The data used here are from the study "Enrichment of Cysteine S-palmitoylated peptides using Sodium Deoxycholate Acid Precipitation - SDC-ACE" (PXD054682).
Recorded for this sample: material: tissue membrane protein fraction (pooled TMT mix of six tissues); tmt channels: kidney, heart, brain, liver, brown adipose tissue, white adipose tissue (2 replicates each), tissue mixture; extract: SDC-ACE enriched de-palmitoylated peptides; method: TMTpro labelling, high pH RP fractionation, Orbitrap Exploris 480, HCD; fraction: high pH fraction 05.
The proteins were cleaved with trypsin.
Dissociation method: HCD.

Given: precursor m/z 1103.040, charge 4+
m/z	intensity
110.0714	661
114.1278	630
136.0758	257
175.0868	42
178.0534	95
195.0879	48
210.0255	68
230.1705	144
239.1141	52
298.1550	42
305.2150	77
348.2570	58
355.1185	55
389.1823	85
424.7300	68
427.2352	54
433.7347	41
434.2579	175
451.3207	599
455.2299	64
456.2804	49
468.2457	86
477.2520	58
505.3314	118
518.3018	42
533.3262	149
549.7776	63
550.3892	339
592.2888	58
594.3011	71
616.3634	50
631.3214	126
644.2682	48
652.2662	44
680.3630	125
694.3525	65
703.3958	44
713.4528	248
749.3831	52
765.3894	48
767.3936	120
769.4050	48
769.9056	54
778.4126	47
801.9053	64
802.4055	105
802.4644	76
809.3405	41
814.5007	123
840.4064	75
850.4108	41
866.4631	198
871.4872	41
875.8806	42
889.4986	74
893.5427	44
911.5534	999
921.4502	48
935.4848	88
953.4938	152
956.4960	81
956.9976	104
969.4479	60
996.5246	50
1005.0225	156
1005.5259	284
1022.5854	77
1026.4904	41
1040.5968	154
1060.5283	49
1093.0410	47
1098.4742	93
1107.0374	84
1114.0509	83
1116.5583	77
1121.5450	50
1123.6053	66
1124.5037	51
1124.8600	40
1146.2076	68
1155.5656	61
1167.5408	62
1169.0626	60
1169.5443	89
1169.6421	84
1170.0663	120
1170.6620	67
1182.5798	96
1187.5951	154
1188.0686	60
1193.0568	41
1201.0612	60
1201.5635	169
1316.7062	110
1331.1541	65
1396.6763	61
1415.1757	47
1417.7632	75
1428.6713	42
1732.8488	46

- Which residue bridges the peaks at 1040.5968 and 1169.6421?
  The gap comes to 129.0453. The residue that fits is glutamate (E), residue mass 129.0426.

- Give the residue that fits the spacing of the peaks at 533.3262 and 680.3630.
  The residue mass of methionine (M) with oxidation is 147.0354, which matches the gap of 147.0368.

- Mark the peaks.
  m/z 911.5534: y5
m/z 110.0714: immonium H
m/z 451.3207: y1
m/z 550.3892: y2
m/z 1005.5259: y14²⁺ 13C
m/z 136.0758: immonium Y
m/z 713.4528: y3
m/z 866.4631: b5
m/z 434.2579: b1
m/z 1201.5635: b18²⁺ 13C
m/z 1005.0225: y14²⁺
m/z 1040.5968: y6
m/z 953.4938: b6
m/z 533.3262: b2
m/z 680.3630: b3
m/z 814.5007: y4
m/z 767.3936: b4
m/z 505.3314: a2
m/z 1316.7062: y8
m/z 956.9976: y13²⁺ 13C
m/z 935.4848: b6-H2O
m/z 1169.6421: y7
m/z 956.4960: y13²⁺
m/z 305.2150: whole tag
m/z 1116.5583: b7
m/z 1022.5854: y6-H2O
m/z 802.4644: b5-CH4SO
m/z 1417.7632: y9
m/z 889.4986: b6-CH4SO
m/z 455.2299: int(PPPY)
m/z 1201.0612: b18²⁺
m/z 592.2888: int(PPPYH)
m/z 355.1185: int(HGC[Carbamidomethyl])
m/z 769.9056: y10-NH3²⁺ 13C
m/z 239.1141: int(HT)
m/z 749.3831: b4-H2O
m/z 616.3634: b3-CH4SO
m/z 456.2804: y5²⁺
m/z 769.4050: y10-NH3²⁺
m/z 195.0879: int(HG)
m/z 893.5427: y5-H2O
m/z 703.3958: b4-CH4SO

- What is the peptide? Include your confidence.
  [TMTpro]-EVM[Oxidation]SVSYSSTNLEWLHGC[Carbamidomethyl]PPPYHTFEEPTYVK[TMTpro]
Conf.: 0.99

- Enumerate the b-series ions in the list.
  b1, b2, b3, b4, b5, b6, b7 and b18.

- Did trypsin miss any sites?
  No site was missed.

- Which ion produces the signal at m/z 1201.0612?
  Peak at m/z 1201.0612, assigned b18²⁺: the first 18 residues (EVMSVSYSSTNLEWLHGC), charge 2+.